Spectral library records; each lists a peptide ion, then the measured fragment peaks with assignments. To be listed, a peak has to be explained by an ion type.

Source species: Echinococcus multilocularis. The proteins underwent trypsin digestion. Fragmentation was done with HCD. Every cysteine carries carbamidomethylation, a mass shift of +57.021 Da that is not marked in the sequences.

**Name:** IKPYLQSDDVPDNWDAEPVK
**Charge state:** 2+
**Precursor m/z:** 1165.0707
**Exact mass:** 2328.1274
# m/z	Height	ion
242.1876	0.070	b2
246.1809	0.090	y2
325.2240	0.059	y3-H2O
327.1303	0.168	internal PDN
343.2343	0.873	y3
374.2074	0.479	internal PYL
417.1591	0.048	internal SDDV
454.2696	0.187	y4-H2O
472.2796	0.051	y4
513.2123	0.107	internal PDNW
543.3112	0.309	y5
589.2985	0.076	internal PYLQS
628.2345	0.253	internal PDNWD
658.3471	0.222	y6
704.3249	0.165	internal PYLQSD
844.4194	0.072	y7
958.4651	0.211	y8
1044.4763	0.069	y18²⁺
1044.9740	0.097	y18²⁺ iso1
1060.5210	0.060	b9
1159.5933	0.061	b10
1170.5408	1.000	y10
1269.5981	0.170	y11
1384.6332	0.082	y12
1499.6915	0.064	y13
1586.6764	0.147	y14
1827.8116	0.084	y16
$$$$
Assignment confidence: 99%

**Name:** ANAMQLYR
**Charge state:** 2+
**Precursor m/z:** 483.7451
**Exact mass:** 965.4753
# m/z	Height	ion
84.0449	0.202	imm Q-NH3
86.0971	0.540	imm L/I
87.0562	0.072	imm N
101.0714	0.132	imm Q
104.0531	0.198	imm M
112.0872	0.098	imm R-NH3
136.0759	0.262	imm Y
158.0924	0.299	a2
169.0607	0.465	b2-NH3
175.1194	0.564	y1
186.0874	1.000	b2
240.0971	0.173	b3-NH3
257.1244	0.282	b3
321.1543	0.118	y2-NH3
331.1412	0.091	internal AMQ
338.1811	0.195	y2
373.1917	0.060	internal MQL
451.2628	0.218	y3
561.3182	0.056	y4-H2O
562.2996	0.164	y4-NH3
579.3253	0.647	y4
710.3655	0.353	y5
781.4062	0.388	y6
$$$$
Assignment confidence: 99%